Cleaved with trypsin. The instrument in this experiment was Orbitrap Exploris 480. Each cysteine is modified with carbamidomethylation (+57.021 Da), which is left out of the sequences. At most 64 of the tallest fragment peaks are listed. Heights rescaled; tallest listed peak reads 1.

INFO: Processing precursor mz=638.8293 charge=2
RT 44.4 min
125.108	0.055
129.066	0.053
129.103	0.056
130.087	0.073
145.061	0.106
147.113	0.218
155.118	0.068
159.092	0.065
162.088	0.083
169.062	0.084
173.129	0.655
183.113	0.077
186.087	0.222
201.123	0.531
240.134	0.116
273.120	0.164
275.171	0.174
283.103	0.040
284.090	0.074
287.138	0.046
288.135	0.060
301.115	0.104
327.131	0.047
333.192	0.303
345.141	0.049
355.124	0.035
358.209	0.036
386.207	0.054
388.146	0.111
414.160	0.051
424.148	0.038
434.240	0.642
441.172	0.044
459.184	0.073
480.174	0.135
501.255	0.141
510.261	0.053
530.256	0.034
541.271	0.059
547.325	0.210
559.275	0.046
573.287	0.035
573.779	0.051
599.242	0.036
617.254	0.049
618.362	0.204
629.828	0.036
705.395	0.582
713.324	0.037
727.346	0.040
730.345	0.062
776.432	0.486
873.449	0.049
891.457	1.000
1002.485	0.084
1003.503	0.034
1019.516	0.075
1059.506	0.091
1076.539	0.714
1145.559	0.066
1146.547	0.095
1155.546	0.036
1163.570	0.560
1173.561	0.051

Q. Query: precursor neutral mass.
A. 1275.644 Da, calculated as (m/z − 1.00728) × 2.

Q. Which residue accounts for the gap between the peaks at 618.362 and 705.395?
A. The peaks are 87.033 apart, matching serine (S) with residue mass 87.032.

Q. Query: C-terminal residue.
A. Lysine, i.e. K.

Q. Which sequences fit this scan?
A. LSGQDASAITWK
How sure: 99%

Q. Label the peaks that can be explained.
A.
y1 +K: 147.113
y2 +W: 333.192
y3 +T: 434.240
y4 +I: 547.325
y5 +A: 618.362
y6 +S: 705.395
y7 +A: 776.432
y8 +D: 891.457
y9 +Q: 1019.516
y9++: 510.261
y10 +G: 1076.539
y11 +S: 1163.570
b2 +LS: 201.123
b4 +GQ: 386.207
y1-H2O: 129.103
y1-NH3: 130.087
y8-H2O: 873.449
y9-NH3: 1002.485
y9-H2O++: 501.255
y10-NH3: 1059.506
y10-NH3++: 530.256
y11-H2O: 1145.559
y11-NH3: 1146.547
y11-H2O++: 573.287
y11-NH3++: 573.779
b2-H2O: 183.113
b3-H2O: 240.134
a2: 173.129
a4: 358.209
precursor-H2O++: 629.828
SG internal: 145.061
GQ internal: 186.087
SGQ internal: 273.120
TW internal: 288.135
GQD internal: 301.115
DASA internal: 345.141
SGQD internal: 388.146
imm(W): 159.092

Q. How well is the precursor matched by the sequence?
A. Calc. m/z 638.8302, error -1.5 ppm.

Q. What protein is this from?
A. Beta-galactosidase A (lacA, Q2UCU3, Aspergillus oryzae), residues 824 to 835.

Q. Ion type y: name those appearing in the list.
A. y1, y2, y3, y4, y5, y6, y7, y8, y9, y10 and y11.

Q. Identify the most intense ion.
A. The peak at m/z 891.457 is assigned to y8, which represents the last 8 residues (DASAITWK), charge 1+.